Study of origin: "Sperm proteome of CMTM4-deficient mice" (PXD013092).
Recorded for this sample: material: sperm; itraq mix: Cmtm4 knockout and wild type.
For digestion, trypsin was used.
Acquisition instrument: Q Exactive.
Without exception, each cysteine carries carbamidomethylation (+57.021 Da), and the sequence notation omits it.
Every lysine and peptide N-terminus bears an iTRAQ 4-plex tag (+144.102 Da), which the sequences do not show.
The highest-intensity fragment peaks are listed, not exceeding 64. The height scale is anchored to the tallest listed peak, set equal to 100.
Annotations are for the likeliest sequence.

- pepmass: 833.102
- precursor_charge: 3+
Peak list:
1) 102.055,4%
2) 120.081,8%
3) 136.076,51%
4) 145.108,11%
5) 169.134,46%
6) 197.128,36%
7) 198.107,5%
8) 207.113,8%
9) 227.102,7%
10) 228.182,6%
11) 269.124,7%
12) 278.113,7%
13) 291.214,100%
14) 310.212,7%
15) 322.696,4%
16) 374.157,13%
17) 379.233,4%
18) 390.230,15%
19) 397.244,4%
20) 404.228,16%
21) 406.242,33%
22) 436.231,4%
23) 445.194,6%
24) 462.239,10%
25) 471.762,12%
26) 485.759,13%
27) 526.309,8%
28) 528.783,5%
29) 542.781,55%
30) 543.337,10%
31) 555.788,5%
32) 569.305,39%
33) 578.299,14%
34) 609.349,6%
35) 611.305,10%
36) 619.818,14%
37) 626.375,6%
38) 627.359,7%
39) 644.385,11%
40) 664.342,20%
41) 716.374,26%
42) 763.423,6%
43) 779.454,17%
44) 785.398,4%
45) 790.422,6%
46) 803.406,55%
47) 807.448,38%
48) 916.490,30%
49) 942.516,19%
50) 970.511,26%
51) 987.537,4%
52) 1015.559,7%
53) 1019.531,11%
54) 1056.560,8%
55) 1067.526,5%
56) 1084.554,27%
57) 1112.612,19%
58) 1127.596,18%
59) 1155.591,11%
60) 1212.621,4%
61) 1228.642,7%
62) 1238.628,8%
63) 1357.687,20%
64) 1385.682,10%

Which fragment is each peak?
- y1 +K, 291.214
- y2 +D, 406.242
- y3 +Y, 569.305
- y4 +F, 716.374
- y5 +S, 803.406
- y6 +I, 916.490
- y7 +V, 1015.559
- y8 +P, 1112.612
- b3 +RLE, 543.337
- b4 +T, 644.385
- b4++, 322.696
- b5 +Y, 807.448
- b5++, 404.228
- b6 +Y, 970.511
- b6++, 485.759
- b7 +N, 1084.554
- b7++, 542.781
- b8 +A, 1155.591
- b8++, 578.299
- b10 +TE, 1385.682
- y5-H2O, 785.398
- b3-NH3, 526.309
- b4-H2O, 626.375
- b4-NH3, 627.359
- b5-NH3, 790.422
- b7-NH3, 1067.526
- b9-H2O, 1238.628
- b9-H2O++, 619.818
- a5, 779.454
- a6, 942.516
- a7, 1056.560
- a8, 1127.596
- a10, 1357.687
- int. PV-CO, 169.134
- int. PV, 197.128
- int. EP, 227.102
- int. YN, 278.113
- int. PVI, 310.212
- int. PVIS, 397.244
- E immonium, 102.055
- F immonium, 120.081
- Y immonium, 136.076
- whole tag, 145.108

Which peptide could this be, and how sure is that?
1) RLETYYNATEPVISFYDK: very strong

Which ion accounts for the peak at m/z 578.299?
m/z 578.299 is assigned as b8++, that is, the first 8 residues (RLETYYNA), charge 2+.

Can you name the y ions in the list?
y1, y2, y3, y4, y5, y6, y7 and y8.

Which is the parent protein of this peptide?
Adenylate kinase isoenzyme 1 (Ak1, Q9R0Y5), residues 149 to 166.